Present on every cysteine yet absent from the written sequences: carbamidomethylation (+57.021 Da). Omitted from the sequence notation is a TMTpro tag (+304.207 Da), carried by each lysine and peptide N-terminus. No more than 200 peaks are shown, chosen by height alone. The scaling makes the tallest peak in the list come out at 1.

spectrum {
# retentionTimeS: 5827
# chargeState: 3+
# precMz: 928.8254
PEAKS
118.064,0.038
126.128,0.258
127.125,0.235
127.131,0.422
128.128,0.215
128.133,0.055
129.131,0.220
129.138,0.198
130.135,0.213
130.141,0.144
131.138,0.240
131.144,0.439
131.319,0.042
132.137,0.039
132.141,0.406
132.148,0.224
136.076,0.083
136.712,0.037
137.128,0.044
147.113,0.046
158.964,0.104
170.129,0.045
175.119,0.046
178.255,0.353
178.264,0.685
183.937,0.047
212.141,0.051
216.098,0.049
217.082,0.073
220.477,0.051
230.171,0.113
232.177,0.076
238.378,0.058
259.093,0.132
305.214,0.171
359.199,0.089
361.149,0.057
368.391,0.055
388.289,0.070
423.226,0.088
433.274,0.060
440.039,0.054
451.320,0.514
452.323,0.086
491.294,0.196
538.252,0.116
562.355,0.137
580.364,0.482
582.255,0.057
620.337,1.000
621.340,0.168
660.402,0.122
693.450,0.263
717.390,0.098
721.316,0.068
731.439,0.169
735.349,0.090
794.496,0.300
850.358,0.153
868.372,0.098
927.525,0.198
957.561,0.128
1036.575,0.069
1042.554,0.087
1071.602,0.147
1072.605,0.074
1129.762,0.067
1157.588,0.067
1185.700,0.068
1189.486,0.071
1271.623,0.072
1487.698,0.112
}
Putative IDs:
- WEPPLDDGGSEIINYTLEK	near certain, 99%
PTMs: only the fixed ones; Error: +1.0 ppm; Bonds covered: 13 of 18; Organism: Mus musculus; Measured neutral mass: 2783.454 Da; Stretches of unproven order: P4-D6, S10-E11
Peak annotations:
mz,ion
451.32,y1
580.36,y2
693.45,y3
794.50,y4
957.56,y5
1071.60,y6
491.29,b1
620.34,b2
717.39,b3
1042.55,b6
1157.59,b7
1271.62,b9
1487.70,b11
562.36,y2-H2O
217.08,int. SE
423.23,int. PPLD
538.25,int. PPLDD
136.08,Y immonium
305.21,cleaved tag
126.13,reporter
127.13,reporter
127.13,reporter
128.13,reporter
128.13,reporter
129.13,reporter
129.14,reporter
130.14,reporter
130.14,reporter
131.14,reporter
131.14,reporter
132.14,reporter
132.14,reporter
132.15,reporter
452.32,y1 13C
621.34,b2 13C
1072.61,y6 13C

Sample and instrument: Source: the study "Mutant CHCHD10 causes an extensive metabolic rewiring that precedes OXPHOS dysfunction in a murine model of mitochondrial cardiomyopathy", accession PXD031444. Sample source (organism): Mus musculus. The sample: material: heart. Enzymatic digestion was performed using trypsin. The instrument in this experiment was Orbitrap Fusion Lumos; ions were fragmented by HCD.